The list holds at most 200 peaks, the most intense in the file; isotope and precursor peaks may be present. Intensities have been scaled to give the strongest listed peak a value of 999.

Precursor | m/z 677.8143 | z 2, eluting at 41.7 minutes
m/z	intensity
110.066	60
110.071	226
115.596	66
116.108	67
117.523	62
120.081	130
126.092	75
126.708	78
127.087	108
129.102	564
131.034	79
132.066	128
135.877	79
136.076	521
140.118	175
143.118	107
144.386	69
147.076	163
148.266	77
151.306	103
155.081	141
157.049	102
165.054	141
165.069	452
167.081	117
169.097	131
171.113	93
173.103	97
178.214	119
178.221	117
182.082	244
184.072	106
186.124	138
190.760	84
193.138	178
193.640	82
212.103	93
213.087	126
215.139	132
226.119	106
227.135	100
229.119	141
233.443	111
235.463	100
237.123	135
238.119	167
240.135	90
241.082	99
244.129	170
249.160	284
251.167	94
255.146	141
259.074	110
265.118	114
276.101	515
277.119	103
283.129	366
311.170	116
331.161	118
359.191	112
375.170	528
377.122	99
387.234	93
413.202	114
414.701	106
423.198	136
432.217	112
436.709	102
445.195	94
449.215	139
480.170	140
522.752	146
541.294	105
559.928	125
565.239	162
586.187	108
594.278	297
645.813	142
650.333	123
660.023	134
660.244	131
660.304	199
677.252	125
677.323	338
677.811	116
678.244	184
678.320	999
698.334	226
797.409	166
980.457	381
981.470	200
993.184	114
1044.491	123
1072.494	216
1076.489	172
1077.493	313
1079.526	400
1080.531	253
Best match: M(ox)QVEEKPDVTY (prob. 0.99)
PTMs: oxidation on M1
Elemental formula: C58H91N13O22S
Calculated monoisotopic mass: 1353.6122 Da
Precursor mass error: +1.3 ppm
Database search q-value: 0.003
Protein: 26S proteasome regulatory subunit 7 (PSMC2, P35998)
Position in protein: 164-174
Protein's organism: Homo sapiens
Neutral mass: 1353.614 Da
Marked peaks: 136.08 (imm. Y); 182.08 (y1+); 212.10 (b2-CH4SO+); 259.07 (b2-NH3+); 265.12 (y2-H2O+); 276.10 (b2+); 283.13 (y2+); 311.17 (b3-CH4SO+); 375.17 (b3+); 413.20 (internal PDVT); 594.28 (y5+); 645.81 (precursor-CH4SO++); 677.81 (precursor++); 980.46 (y8+); 1072.49 (b9+); 1079.53 (y9+); 1080.53 (y9+ M+1)

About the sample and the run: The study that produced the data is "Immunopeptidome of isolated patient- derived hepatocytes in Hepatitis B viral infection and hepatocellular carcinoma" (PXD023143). The sample derives from Homo sapiens. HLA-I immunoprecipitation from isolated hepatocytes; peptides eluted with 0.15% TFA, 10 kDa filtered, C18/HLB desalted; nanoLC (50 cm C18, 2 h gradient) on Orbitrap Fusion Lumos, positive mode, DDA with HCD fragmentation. Sample conditions: extract: HLA-I bound peptides (immunoprecipitation). The peptides went into the measurement without being digested by a protease. Acquisition details: instrument Orbitrap Fusion Lumos, fragmentation HCD.